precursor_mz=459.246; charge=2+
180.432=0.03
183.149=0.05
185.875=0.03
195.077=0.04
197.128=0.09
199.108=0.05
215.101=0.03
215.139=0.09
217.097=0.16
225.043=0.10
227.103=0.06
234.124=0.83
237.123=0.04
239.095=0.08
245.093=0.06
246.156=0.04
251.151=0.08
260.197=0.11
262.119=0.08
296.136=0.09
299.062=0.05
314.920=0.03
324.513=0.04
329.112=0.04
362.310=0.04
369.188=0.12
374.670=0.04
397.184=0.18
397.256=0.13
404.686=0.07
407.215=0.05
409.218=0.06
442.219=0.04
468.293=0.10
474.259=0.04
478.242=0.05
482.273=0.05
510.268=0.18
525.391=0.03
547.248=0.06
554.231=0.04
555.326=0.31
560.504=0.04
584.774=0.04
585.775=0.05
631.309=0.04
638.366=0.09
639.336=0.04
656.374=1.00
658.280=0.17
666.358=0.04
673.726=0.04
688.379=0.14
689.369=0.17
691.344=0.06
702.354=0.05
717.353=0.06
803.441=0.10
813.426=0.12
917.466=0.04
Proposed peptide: NFTSAHLK (prob. 99%)
Calculated mass: 916.4767 Da; Matched intensity: 52%; Protein match: Structural maintenance of chromosomes protein 4 (SMC4, Q12267); Species: Saccharomyces cerevisiae; Residues the ladder does not order: L7-K8
Marked peaks:
260.197  y2
397.256  y3
468.293  y4
555.326  y5
656.374  y6
803.441  y7
262.119  b2
638.366  y6-H2O
245.093  b2-NH3
234.124  a2
251.151  internal HL
296.136  internal SAH
397.184  internal TSAH
409.218  internal SAHL

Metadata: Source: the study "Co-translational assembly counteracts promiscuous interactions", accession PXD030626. Species: Saccharomyces cerevisiae. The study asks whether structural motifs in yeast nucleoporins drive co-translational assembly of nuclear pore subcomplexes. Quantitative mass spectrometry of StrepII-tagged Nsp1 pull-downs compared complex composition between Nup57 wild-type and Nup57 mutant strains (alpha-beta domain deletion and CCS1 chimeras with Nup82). The sample: material: affinity pull-down eluate. The peptides come from proteins digested with trypsin. Instrument = Orbitrap Fusion Lumos. Fragment peaks have been charge-reduced to 1+ wherever their charge could be determined.